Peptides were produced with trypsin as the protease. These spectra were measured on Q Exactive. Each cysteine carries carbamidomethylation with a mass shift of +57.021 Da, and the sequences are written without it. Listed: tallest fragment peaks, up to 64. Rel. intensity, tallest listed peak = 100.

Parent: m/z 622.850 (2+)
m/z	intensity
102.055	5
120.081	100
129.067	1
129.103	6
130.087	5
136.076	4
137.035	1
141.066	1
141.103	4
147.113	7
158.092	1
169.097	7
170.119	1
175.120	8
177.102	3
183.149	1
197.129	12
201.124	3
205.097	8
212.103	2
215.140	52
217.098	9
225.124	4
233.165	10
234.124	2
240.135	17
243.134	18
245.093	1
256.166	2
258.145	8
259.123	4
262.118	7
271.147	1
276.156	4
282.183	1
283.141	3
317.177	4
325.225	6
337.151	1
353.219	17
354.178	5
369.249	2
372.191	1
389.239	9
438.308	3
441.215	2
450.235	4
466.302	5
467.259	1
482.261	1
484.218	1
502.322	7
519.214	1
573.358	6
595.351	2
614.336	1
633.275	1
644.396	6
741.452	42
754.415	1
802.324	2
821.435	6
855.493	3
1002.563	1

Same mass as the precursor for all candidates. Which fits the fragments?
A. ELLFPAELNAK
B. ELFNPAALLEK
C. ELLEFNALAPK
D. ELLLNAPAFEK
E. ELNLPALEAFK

Option B: ELFNPAALLEK.

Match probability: 99%
Interpreted peaks: a1 (102.055); F immonium (120.081); y1-18 (129.103); y1-17 (130.087); internal PA-28 (141.103); y1 (147.113); internal PA (169.097); internal NP (212.103); a2 (215.140); b2-18 (225.124); internal FN-28 (234.124); internal PAA (240.135); b2 (243.134); internal AAL (256.166); y2-18 (258.145); internal FN (262.118); y2 (276.156); internal NPA (283.141); internal PAAL (353.219); internal NPAA (354.178); internal AALL (369.249); b3-18 (372.191); y3 (389.239); internal PAALL (466.302); y4 (502.322); y5 (573.358); precursor-17(2+) (614.336); y6 (644.396); y7 (741.452); y8 (855.493); y9 (1002.563)